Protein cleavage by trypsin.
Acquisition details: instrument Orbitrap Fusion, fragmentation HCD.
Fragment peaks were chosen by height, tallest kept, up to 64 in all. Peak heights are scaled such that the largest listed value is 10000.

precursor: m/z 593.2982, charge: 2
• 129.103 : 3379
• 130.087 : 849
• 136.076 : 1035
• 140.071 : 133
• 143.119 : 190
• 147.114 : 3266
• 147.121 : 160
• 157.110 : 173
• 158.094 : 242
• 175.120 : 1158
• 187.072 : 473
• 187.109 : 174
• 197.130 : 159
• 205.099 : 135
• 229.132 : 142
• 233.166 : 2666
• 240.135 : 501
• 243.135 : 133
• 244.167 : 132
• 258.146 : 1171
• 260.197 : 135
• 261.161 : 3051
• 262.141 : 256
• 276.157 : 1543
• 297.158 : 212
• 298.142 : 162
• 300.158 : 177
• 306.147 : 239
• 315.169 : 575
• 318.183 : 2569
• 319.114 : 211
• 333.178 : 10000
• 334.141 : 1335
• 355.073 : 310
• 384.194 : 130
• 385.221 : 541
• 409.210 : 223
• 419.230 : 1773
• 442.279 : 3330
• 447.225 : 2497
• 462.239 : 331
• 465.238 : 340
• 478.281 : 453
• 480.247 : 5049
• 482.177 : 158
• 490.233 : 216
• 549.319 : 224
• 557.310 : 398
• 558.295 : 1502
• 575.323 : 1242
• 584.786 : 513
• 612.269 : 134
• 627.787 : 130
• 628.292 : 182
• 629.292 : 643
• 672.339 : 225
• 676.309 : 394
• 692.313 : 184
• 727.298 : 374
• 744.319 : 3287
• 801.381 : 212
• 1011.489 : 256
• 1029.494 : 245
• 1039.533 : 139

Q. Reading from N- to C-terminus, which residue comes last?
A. That is arginine (R).

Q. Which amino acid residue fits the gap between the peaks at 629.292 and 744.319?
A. The step is 115.027; aspartate (D) has residue mass 115.027 and matches it.

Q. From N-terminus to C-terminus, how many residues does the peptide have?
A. 10 residues.

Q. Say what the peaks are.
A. 175.120 is y1, 442.279 is y4, 557.310 is y5, 672.339 is y6, 801.381 is y7, 1029.494 is y9, 385.221 is b3, 629.292 is b5, 744.319 is b6, 1011.489 is b9, 157.110 is y1-18, 158.094 is y1-17, 229.132 is y2-17, 612.269 is b5-17, 306.147 is b5-18^2, 727.298 is b6-17, 584.786 is precursor-17^2

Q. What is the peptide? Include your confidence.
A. RLN(deam)EDDPVAR
Confidence: 0.98

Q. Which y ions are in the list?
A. y1, y4, y5, y6, y7 and y9.

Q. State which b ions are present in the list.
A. b3, b5, b6 and b9.

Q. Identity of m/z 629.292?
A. The peak at m/z 629.292 comes from b5, that is, the first 5 residues (RLNED), charge 1+.